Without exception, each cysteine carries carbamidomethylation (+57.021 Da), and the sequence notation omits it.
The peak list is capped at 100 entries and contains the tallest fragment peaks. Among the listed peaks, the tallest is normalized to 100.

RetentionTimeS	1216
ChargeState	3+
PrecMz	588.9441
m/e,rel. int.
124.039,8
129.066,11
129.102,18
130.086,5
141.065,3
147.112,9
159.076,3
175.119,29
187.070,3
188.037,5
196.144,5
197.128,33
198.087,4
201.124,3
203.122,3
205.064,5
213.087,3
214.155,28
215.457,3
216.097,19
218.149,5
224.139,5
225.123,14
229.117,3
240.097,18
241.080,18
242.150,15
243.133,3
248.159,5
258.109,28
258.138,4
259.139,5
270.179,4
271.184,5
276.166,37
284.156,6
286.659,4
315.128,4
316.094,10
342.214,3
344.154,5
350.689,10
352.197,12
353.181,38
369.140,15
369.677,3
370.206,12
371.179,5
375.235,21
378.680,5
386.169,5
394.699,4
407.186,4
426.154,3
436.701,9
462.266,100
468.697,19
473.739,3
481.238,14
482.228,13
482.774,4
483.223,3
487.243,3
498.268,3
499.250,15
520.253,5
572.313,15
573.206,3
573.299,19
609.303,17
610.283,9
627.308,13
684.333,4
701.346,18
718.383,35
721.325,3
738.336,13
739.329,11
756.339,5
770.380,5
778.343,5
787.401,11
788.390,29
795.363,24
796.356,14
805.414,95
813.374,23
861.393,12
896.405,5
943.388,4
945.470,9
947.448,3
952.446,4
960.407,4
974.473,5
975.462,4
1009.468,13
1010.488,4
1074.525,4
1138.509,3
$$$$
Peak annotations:
y1	175.119
y2	276.166
y3	375.235
y4	462.266
y6	718.383
y7	805.414
y8	952.446
y9	1009.468
y10	1138.509
b2	242.150
b3	370.206
b4	499.250
b5	627.308
b7	813.374
b8	960.407
y2-NH3	259.139
y5-H2O	572.313
y5-NH3	573.299
y5-H2O^2+	286.659
y6-H2O^2+	350.689
y7-H2O	787.401
y7-NH3	788.390
y7-NH3^2+	394.699
y9-CH4SO	945.470
b2-H2O	224.139
b2-NH3	225.123
b3-H2O	352.197
b3-NH3	353.181
b4-H2O	481.238
b4-NH3	482.228
b5-H2O	609.303
b5-NH3	610.283
b6-H2O	738.336
b6-NH3	739.329
b7-H2O	795.363
b8-CH4SO	896.405
b8-NH3	943.388
a2	214.155
a3	342.214
internal EG-CO	159.076
internal EG	187.070
internal SQ-H2O	198.087
internal VT	201.124
internal GM[Oxidation]	205.064
internal SQ	216.097
internal QE-H2O	240.097
internal QE	258.109
internal QEG	315.128
internal SQQ	344.154
internal QEQ	386.169
Suggested sequence: QLQEQEGM[Oxidation]SQQSVTR (0.99)
PTMs: oxidation on M8
Formula: C69H117N23O29S
Calculated monoisotopic mass: 1763.8108 Da
Cleavages seen: 12 of 14
Source protein: Paramyosin (100114679, A0A7M7H8N9)
Position in protein: 810-824

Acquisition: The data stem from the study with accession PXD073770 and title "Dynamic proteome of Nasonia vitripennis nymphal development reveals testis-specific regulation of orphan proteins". The sample analysed here came from Nasonia vitripennis. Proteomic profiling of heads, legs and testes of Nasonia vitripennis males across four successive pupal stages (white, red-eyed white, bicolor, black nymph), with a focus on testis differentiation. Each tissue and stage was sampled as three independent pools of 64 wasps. Digested with trypsin. MS/MS acquired on Q Exactive HF.